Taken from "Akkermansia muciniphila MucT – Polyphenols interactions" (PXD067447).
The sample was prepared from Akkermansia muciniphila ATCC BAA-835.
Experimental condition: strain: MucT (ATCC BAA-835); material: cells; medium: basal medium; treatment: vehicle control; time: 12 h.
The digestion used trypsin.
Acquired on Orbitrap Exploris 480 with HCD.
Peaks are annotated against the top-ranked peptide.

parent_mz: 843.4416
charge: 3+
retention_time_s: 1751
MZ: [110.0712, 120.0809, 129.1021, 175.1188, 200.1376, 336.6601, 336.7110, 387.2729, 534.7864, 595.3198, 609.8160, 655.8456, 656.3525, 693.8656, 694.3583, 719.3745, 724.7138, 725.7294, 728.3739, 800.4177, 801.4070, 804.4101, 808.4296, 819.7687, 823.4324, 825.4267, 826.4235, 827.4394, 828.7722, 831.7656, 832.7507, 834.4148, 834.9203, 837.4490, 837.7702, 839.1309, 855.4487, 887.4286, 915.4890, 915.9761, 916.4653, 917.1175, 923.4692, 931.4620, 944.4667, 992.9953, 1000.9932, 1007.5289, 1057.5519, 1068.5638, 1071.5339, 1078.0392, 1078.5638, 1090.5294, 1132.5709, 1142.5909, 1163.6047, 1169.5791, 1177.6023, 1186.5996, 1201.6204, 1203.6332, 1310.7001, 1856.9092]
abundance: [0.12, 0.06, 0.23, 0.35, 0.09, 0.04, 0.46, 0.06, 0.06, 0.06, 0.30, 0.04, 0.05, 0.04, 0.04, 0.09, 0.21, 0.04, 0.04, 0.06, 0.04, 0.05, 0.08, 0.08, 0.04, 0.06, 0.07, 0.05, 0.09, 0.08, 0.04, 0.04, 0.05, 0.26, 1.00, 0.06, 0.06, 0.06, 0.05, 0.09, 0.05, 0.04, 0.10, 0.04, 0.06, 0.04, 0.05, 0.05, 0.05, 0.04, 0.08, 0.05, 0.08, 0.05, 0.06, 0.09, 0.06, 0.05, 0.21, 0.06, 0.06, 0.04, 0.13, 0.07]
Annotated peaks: 175.1188 (y1); 387.2729 (y3); 336.7110 (y5^2); 609.8160 (y10^2); 804.4101 (y13^2); 923.4692 (y15^2); 724.7138 (y18^3); 1068.5638 (b9); 534.7864 (b9^2); 1310.7001 (b11); 655.8456 (b11^2); 1856.9092 (b16); 1071.5339 (b18^2); 1177.6023 (b20^2); 944.4667 (y7-NH3); 1057.5519 (y8-NH3); 1201.6204 (y10-NH3); 992.9953 (y16-NH3^2); 1078.0392 (y18-NH3^2); 1142.5909 (y19-NH3^2); 200.1376 (a2); 837.4490 (precursor-H2O^3); 837.7702 (precursor-NH3^3); 110.0712 (immonium H); 120.0809 (immonium F); 656.3525 (b11^2+i)
Potential peptides:
  NLEGLRHTFIEGSIC(+71.04)DRELVR - 0.40
Observed mass: 2527.303 Da